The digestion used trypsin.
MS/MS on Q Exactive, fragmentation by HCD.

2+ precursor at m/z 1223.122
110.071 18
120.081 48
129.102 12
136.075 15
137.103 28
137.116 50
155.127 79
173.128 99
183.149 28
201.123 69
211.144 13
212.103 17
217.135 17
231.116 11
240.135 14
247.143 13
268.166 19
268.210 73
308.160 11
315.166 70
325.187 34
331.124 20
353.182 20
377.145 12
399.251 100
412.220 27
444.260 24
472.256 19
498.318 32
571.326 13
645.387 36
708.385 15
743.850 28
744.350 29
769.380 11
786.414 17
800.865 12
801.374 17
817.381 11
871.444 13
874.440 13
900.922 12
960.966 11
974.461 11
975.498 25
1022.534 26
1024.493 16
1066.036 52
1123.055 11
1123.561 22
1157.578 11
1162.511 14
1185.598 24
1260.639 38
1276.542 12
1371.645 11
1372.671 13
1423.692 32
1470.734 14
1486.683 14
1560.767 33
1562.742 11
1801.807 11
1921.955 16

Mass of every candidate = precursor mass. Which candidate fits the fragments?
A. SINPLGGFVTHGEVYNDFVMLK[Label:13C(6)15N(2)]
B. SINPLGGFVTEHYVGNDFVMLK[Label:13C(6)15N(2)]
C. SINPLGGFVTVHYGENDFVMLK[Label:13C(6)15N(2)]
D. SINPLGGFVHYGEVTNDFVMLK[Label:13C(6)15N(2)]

Answer: D (SINPLGGFVHYGEVTNDFVMLK[Label:13C(6)15N(2)]).

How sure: confident, 99%
Peak identities: 110.071 is immonium H; 120.081 is immonium F; 136.075 is immonium Y; 137.116 is y1-18; 155.127 is y1; 173.128 is a2; 183.149 is internal-PL-28; 201.123 is b2; 211.144 is internal-PL; 212.103 is internal-NP; 231.116 is internal-VM; 247.143 is internal-FV; 268.166 is internal-PLG; 268.210 is y2; 315.166 is b3; 325.187 is internal-INP; 331.124 is internal-TND; 377.145 is internal-NDF; 399.251 is y3; 412.220 is b4; 472.256 is internal-PLGGF; 498.318 is y4; 645.387 is y5; 769.380 is b8-17; 786.414 is b8; 900.922 is b17^2; 960.966 is y17^2; 974.461 is b18^2; 975.498 is y8; 1022.534 is b10; 1066.036 is y19^2; 1123.055 is y20^2; 1123.561 is y20^2 13C; 1185.598 is b11; 1260.639 is y11; 1371.645 is b13; 1423.692 is y12; 1470.734 is b14; 1560.767 is y13